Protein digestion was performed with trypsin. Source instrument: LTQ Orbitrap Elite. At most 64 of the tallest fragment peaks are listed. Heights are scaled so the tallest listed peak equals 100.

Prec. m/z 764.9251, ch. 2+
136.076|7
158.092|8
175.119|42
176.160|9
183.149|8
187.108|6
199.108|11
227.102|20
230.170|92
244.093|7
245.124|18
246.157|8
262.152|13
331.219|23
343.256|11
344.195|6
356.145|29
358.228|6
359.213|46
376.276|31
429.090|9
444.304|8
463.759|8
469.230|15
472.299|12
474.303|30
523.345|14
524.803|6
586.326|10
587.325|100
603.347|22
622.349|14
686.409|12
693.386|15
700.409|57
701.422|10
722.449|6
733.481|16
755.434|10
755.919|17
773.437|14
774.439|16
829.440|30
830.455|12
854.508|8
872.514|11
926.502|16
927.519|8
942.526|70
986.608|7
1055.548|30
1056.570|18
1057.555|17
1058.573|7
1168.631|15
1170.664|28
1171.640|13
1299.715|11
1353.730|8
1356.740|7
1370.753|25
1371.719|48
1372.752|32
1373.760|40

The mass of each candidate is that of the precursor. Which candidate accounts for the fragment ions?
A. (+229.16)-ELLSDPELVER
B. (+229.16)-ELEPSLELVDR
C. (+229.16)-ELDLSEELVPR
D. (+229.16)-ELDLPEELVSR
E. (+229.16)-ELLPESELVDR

The answer is D.

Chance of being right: 0.99
Explained peaks:
158.092 → y1-NH3
175.119 → y1
187.108 → int. VS
199.108 → int. PE-CO
227.102 → int. PE
230.170 → tag ion
245.124 → y2-NH3
262.152 → y2
331.219 → a1
344.195 → y3-NH3
356.145 → int. PEE
359.213 → b1
444.304 → a2
469.230 → int. LPEE
472.299 → b2
474.303 → y4
587.325 → b3
603.347 → y5
700.409 → b4
755.919 → p-H2O 2+
829.440 → y7
926.502 → b6
942.526 → y8
1055.548 → b7
1057.555 → y9
1168.631 → b8